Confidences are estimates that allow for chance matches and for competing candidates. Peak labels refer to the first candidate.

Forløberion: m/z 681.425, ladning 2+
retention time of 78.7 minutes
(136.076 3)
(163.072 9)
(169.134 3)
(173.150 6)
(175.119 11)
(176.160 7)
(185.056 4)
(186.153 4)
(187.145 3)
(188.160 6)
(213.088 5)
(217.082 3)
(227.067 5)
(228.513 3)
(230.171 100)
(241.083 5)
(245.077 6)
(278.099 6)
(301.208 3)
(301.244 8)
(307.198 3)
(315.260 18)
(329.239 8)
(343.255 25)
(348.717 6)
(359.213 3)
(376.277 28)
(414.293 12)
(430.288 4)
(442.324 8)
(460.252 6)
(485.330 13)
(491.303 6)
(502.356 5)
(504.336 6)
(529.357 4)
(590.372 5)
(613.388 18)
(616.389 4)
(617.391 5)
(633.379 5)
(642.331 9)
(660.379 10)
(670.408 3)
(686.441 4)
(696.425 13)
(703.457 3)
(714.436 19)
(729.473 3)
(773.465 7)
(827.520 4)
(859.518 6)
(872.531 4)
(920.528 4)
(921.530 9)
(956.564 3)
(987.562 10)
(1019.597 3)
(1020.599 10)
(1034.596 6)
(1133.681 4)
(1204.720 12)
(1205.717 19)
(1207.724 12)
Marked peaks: {"376.28": "y1", "504.34": "y2", "633.38": "y3", "920.53": "y6", "1019.60": "y7", "343.26": "b1", "442.32": "b2", "529.36": "b3", "616.39": "b4", "729.47": "b5", "315.26": "a1", "230.17": "tag ion"}
First choice: [+229.1629]-IVSSIEQK[+229.1629] (confidence 99%)
Mods: a TMT 6/10/11-plex tag on the N-terminus and a TMT 6/10/11-plex tag on K8; Monoisotopic mass: 1360.8332 Da; Bonds covered: 7 of 7; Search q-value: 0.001; Residues the ladder does not order: none

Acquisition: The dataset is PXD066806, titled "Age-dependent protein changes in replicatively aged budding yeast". The sample was taken from Saccharomyces cerevisiae. The study asks which nuclear proteins change in abundance in the earliest stages of replicative aging in budding yeast. Nuclei from young daughter cells (about 0-2 generations) and moderately aged mother cells (about 6-7 generations) from mini-chemostat aging devices were compared by TMT proteomics, with 5 biological replicates per group multiplexed together. Sample conditions: strain: BY4743 (diploid); material: isolated nuclei. The peptides result from digestion with trypsin. Mass spectrometer: Q Exactive.